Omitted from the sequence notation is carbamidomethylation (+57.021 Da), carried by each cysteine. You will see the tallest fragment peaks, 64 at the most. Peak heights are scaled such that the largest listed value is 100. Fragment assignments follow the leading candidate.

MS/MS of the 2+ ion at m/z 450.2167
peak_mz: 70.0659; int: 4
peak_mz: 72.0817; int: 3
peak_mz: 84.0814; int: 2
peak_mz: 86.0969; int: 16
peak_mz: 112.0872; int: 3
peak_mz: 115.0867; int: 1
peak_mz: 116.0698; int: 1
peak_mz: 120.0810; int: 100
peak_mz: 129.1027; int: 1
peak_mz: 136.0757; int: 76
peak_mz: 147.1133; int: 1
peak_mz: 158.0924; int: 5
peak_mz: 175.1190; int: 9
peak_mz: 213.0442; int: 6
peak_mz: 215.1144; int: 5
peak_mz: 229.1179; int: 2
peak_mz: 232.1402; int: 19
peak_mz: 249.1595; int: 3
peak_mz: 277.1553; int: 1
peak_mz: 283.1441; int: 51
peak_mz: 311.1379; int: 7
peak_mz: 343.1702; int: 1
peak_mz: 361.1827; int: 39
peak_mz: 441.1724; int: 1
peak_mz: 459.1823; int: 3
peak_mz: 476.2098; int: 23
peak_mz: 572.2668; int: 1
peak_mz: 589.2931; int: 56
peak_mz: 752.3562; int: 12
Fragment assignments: y_1 at 175.1190; y_2 at 232.1402; y_3 at 361.1827; y_4 at 476.2098; y_5 at 589.2931; y_6 at 752.3562; b_2 at 311.1379; y_1-NH3 at 158.0924; y_2-NH3 at 215.1144; y_3-H2O at 343.1702; y_4-NH3 at 459.1823; y_5-NH3 at 572.2668; a_2 at 283.1441; LD internal at 229.1179; YL-CO internal at 249.1595; YL internal at 277.1553; imm L/I at 86.0969; imm R-NH3 at 112.0872; imm F at 120.0810; imm Y at 136.0757
Top hit: FYLDEGR
Estimated confidence: 0.99
Close rivals: none found
Mods: none | Cleavages seen: 6 of 6 | Protein match: VWFA domain-containing protein (DPMN_096816, A0A9D4R4U5) | Position in protein: 162-168 | Organism: Dreissena polymorpha | Precursor neutral mass: 898.419 Da

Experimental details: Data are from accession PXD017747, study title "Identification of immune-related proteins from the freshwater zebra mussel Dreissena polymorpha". The sample under study is from Dreissena polymorpha. The proteins had been digested by trypsin. Spectra were acquired on Q Exactive HF.